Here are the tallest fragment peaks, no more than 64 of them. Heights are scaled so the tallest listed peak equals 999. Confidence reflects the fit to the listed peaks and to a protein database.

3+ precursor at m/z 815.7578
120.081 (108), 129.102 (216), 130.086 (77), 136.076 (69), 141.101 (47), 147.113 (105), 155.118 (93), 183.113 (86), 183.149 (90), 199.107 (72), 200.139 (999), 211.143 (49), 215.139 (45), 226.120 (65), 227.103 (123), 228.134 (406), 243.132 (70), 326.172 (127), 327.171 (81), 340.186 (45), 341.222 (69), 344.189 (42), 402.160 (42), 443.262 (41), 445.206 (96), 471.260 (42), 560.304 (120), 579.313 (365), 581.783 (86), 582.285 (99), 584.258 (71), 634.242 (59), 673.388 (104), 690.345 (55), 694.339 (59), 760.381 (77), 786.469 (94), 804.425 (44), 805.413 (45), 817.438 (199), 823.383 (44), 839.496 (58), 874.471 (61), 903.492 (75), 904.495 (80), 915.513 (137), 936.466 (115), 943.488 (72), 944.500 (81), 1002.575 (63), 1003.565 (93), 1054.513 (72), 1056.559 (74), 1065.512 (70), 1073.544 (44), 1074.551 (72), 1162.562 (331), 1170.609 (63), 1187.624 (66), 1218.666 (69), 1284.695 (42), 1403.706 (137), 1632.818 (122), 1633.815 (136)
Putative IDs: {"NIIETNKPPYIPELEDPSFTK": "99%"}
Elemental formula: C112H173N25O36 | Calculated monoisotopic mass: 2444.2475 Da | Bonds covered: 11 of 20 | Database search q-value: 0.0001
Peak identities: 200.139 a2; 228.134 b2; 579.313 y5; 1162.562 y10; 129.102 y1-H2O; 1633.815 y14 iso1; 227.103 internal-PE; 1632.818 y14; 936.466 y8; 120.081 F immonium; 147.113 y1; 582.285 y10²⁺ iso1; 183.149 internal-IP-CO; 581.783 y10²⁺; 130.086 y1-NH3; 199.107 internal-PE-CO; 584.258 internal-PELED; 1065.512 y9; 243.132 internal-IE; 341.222 b3; 136.076 Y immonium; 1170.609 b10; 694.339 y6; 211.143 internal-IP; 215.139 internal-IE-CO; 340.186 internal-IPE; 823.383 y7; 471.260 internal-PPYI; 344.189 internal-TNK

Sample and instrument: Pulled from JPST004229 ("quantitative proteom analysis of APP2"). The material is from Arabidopsis thaliana. Protein digestion was performed with trypsin. Instrument = Orbitrap Exploris 480; fragmentation = HCD.